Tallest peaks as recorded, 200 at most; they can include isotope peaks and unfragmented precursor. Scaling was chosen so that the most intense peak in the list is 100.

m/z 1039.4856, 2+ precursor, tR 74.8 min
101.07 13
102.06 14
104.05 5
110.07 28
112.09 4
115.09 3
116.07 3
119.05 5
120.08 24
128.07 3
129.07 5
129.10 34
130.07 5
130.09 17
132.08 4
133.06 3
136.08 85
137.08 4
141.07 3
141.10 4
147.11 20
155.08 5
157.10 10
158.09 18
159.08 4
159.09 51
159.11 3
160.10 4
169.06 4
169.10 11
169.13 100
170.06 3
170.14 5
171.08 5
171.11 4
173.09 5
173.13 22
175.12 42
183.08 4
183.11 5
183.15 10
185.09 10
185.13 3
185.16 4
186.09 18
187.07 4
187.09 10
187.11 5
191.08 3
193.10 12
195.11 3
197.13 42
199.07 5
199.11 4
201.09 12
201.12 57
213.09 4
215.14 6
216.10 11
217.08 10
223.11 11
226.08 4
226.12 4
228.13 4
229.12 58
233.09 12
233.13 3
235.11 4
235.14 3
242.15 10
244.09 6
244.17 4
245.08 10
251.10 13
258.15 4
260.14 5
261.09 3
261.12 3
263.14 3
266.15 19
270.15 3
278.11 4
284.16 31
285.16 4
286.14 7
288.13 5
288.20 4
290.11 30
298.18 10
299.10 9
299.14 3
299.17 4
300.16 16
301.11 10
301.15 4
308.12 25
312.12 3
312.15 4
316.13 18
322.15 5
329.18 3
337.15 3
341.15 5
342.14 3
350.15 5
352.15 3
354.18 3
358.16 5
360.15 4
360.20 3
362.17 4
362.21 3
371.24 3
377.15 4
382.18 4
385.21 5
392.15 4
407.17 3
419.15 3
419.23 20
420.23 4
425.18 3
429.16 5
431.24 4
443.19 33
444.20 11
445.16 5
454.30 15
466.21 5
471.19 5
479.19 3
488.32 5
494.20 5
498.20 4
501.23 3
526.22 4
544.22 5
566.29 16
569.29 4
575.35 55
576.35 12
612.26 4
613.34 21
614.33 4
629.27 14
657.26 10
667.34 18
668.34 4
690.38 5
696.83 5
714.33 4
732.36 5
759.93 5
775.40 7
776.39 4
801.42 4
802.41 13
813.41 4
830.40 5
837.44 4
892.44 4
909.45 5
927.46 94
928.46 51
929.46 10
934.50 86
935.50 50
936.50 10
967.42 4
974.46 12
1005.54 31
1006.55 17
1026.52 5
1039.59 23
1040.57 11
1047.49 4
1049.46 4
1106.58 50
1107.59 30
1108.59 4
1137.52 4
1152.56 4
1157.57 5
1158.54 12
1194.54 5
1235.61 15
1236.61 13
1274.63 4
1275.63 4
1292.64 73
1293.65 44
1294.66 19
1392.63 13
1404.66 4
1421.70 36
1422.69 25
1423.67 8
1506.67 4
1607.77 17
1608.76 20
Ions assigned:
y(1)	175.12
y(2)	288.20
y(4)	488.32
y(5)	575.35
y(6)	690.38
y(7)	837.44
y(8)	934.50
y(9)	1005.54
y(10)	1106.58
y(11)	1235.61
y(12)	1292.64
y(13)	1421.70
y(14)	1607.77
b(2)	251.10
b(3)	308.12
b(4)	471.19
b(5)	657.26
y(1)-NH3	158.09
y(12)-H2O	1274.63
y(12)-NH3	1275.63
y(13)-NH3	1404.66
b(2)-H2O	233.09
b(3)-H2O	290.11
a(2)	223.11
a(4)	443.19
a(5)	629.27
internal TAP	270.15
internal PFD	360.15
internal GYW	407.17
internal YWE	479.19
imm(E)	102.06
imm(R-NH3)	112.09
imm(F)	120.08
imm(Y)	136.08
imm(W)	159.09
imm(Y) 13C	137.08
imm(W) 13C	160.10
a(4) 13C	444.20
y(5) 13C	576.35
y(8) 13C	935.50
y(9) 13C	1006.55
y(10) 13C	1107.59
y(11) 13C	1236.61
y(12) 13C	1293.65
Proposed sequence: YSGYWEGETAPFDSSLLR
Confidence in the match: fairly high, 90%
Mods: none
Theoretical neutral mass: 2076.9429 Da
Matched intensity: 40%
From protein: Inactive peptidyl-prolyl cis-trans isomerase shutdown (shu, Q9W1I9)
Residues: 110-127
Protein's organism: Drosophila melanogaster

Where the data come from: The sample material stems from Drosophila melanogaster. Protease used: trypsin. Recorded with HCD fragmentation (instrument: Q Exactive).